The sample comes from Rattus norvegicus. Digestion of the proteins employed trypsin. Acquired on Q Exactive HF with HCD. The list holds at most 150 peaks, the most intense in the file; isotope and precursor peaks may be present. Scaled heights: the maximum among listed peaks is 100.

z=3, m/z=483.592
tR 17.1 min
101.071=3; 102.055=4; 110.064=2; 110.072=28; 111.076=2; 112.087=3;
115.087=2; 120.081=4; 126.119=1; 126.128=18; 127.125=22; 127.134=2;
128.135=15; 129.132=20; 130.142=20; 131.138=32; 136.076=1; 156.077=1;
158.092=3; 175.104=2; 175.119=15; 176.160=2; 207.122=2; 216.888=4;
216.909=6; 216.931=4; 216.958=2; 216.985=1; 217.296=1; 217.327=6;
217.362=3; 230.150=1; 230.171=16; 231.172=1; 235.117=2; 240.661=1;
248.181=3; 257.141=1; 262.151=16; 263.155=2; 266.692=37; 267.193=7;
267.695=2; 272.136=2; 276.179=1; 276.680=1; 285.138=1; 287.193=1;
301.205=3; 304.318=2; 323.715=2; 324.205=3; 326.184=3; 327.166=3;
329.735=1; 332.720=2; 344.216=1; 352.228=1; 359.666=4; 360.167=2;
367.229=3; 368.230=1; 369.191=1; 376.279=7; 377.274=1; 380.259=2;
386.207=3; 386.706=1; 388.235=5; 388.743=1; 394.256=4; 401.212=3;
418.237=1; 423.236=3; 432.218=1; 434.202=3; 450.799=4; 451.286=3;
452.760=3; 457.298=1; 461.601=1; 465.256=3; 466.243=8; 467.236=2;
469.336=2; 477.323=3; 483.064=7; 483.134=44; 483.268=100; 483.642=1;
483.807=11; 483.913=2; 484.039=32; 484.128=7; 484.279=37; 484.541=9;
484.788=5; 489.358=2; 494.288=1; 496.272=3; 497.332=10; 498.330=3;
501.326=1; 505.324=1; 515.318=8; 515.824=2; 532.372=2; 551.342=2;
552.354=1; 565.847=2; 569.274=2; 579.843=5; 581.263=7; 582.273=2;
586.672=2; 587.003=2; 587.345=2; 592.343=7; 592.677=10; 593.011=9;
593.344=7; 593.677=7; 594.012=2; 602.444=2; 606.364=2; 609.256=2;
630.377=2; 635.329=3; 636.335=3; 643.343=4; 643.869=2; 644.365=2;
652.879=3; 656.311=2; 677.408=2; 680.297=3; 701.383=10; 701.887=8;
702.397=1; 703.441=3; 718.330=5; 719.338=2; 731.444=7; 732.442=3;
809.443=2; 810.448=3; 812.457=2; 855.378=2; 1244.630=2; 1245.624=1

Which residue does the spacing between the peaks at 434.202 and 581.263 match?
Gap 147.061: phenylalanine (F), residue mass 147.068.

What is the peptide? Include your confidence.
(tmt)-GPLPHHFGDSR
Estimated probability: 0.99
Alternatives: none close

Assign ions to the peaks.
110.072 Imm-H, 111.076 Imm-H M+1, 112.087 Imm-R-NH3, 120.081 Imm-F, 126.119 reporter, 126.128 reporter, 127.125 reporter, 127.134 reporter, 128.135 reporter, 129.132 reporter, 130.142 reporter, 131.138 reporter, 158.092 y1-NH3+, 175.119 y1+, 230.171 whole tag, 231.172 whole tag M+1, 262.151 y2+, 263.155 y2+ M+1, 287.193 b1+, 359.666 y6++, 360.167 y6++ M+1, 434.202 y4+, 469.336 a3+, 497.332 b3+, 581.263 y5+, 718.330 y6+, 719.338 y6+ M+1, 731.444 b5+, 732.442 b5+ M+1, 855.378 y7+

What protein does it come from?
Crystallin beta-gamma domain containing 1 (Crybg1, D3ZD79), residues 550 to 560; it is shared, with other genes numbering 1.